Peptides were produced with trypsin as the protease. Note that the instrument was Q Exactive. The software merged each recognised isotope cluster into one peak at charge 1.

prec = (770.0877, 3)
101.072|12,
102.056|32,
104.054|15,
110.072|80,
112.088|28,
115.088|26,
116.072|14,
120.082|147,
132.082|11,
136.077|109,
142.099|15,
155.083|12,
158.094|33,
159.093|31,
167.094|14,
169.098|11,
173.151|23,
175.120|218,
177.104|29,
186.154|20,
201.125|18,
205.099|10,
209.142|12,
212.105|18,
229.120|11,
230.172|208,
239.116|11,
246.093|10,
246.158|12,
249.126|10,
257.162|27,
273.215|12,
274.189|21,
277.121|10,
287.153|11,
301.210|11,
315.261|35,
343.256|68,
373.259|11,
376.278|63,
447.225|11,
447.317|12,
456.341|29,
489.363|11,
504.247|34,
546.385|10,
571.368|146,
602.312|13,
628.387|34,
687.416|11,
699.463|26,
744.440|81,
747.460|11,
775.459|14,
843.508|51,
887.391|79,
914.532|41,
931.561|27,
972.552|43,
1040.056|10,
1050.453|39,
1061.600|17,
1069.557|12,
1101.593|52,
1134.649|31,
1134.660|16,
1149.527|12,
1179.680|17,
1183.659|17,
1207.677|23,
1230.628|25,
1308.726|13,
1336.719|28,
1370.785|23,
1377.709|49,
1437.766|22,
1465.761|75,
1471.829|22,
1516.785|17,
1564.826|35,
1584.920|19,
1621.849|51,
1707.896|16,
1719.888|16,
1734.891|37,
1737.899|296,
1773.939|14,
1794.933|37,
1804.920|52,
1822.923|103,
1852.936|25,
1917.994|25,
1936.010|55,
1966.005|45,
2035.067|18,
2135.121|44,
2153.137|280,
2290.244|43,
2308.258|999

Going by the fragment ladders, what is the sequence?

The precursor m/z of 770.0877 at charge 3+ translates to a neutral mass of 2307.241 Da.

y series (read from the C-terminus; start 19.018, water plus a proton):
y1 175.120: +156.102 = R
y2 274.189: +99.069 = V
y3 373.259: +99.070 = V
y 687.416: +314.157 = tentatively Q + W, order unknown
y 744.440: +57.024 = G
y 843.508: +99.068 = V
y 972.552: +129.044 = E
y 1101.593: +129.041 = E
y 1230.628: +129.035 = E
y 1377.709: +147.081 = F
y 1737.899: +360.190 = residues not identified by this step
y 1852.936: +115.037 = D
y 1966.005: +113.069 = L/I
From the final y ion to the full peptide (MH+): 342.24 = L/I with the terminal +229.16

b series | from N-terminus | start H+ (1.007):
b1 343.256: +342.249 = L/I with the terminal +229.16
b2 456.341: +113.085 = L/I
b3 571.368: +115.027 = D
b4 628.387: +57.019 = G
b5 775.459: +147.072 = F
b6 931.561: +156.102 = R
b8 1207.677: +276.116 = tentatively E + F, order unknown
b9 1336.719: +129.042 = E
b10 1465.761: +129.042 = E
b11 1564.826: +99.065 = V
b12 1621.849: +57.023 = G
b14 1822.923: +201.074 = tentatively N + S, order unknown
b15 1936.010: +113.087 = L/I
b16 2035.067: +99.057 = V
Gap from the last b ion to MH+ - H2O: 255.17 = tentatively R + V, order unknown

Together the steps give (+229.16)-LLDGFRFEEEVG<201.074>LVVR, with each open stretch written as its mass. Any L could be I.

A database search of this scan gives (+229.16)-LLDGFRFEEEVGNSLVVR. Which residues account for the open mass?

The gap of 201.074 is NS, calculated 201.075.
The whole peptide comes to 2307.243 Da, against 2307.241 measured.

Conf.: firm, 99%
Fragment annotation:
102.056 → imm E
112.088 → imm R-NH3
120.082 → imm F
158.094 → y1-NH3
175.120 → y1
177.104 → internal GF-CO
201.125 → internal SL
205.099 → internal GF
229.120 → internal LD
230.172 → whole tag
249.126 → internal FE-CO
257.162 → y2-NH3
274.189 → y2
277.121 → internal FE
315.261 → a1
343.256 → b1
373.259 → y3
456.341 → b2
571.368 → b3
628.387 → b4
687.416 → y6
744.440 → y7
747.460 → a5
775.459 → b5
843.508 → y8
914.532 → b6-NH3
931.561 → b6
972.552 → y9
1061.600 → b7-NH3
1101.593 → y10
1179.680 → a8
1207.677 → b8
1230.628 → y11
1308.726 → a9
1336.719 → b9
1377.709 → y12
1437.766 → a10
1465.761 → b10
1516.785 → y13-NH3
1564.826 → b11
1621.849 → b12
1719.888 → y15-H2O
1737.899 → y15
1794.933 → a14
1804.920 → b14-H2O
1822.923 → b14
1852.936 → y16
1917.994 → b15-H2O
1936.010 → b15
1966.005 → y17
2035.067 → b16
2308.258 → p